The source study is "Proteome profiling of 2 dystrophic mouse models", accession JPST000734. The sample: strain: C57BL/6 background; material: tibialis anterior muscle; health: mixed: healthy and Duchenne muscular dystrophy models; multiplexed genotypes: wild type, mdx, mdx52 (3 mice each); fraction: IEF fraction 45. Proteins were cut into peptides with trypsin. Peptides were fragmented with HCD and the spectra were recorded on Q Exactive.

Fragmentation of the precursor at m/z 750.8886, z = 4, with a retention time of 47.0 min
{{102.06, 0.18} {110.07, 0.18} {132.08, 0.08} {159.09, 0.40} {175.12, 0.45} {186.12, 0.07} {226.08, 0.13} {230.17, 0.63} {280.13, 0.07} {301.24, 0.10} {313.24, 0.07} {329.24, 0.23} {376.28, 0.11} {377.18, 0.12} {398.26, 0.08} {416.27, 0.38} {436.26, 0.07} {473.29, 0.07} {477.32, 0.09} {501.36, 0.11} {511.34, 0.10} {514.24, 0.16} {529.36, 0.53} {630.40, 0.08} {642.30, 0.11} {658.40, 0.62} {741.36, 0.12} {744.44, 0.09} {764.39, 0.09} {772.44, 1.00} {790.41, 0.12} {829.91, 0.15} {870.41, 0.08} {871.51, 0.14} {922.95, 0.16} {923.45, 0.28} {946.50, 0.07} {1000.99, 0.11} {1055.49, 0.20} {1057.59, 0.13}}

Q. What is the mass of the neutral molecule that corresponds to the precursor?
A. Evaluating 4 × (m/z − 1.00728) gives 2999.525 Da.

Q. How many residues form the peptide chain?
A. Residues: 22.

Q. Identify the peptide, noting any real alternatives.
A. (tmt)-VSLENVEGVWMK(tmt)DGQEVQHSDR [99%]

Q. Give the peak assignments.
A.
  102.06 immonium E
  110.07 immonium H
  159.09 immonium W
  175.12 y1
  230.17 whole tag
  301.24 a1
  329.24 b1
  377.18 y3
  398.26 b2-H2O
  416.27 b2
  473.29 internal-K(tmt)D
  501.36 a3
  511.34 b3-H2O
  514.24 y4
  529.36 b3
  630.40 a4
  642.30 y5
  658.40 b4
  741.36 y6
  744.44 a5
  764.39 y11^2
  772.44 b5
  790.41 internal-WMK(tmt)D
  829.91 y12^2
  870.41 y7
  871.51 b6
  922.95 y13^2
  923.45 y13^2 13C
  1000.99 y15^2
  1055.49 y9

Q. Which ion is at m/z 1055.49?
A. The m/z 1055.49 peak is y9, meaning the last 9 residues (GQEVQHSDR), charge 1+.

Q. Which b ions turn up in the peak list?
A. b1, b2, b3, b4, b5 and b6.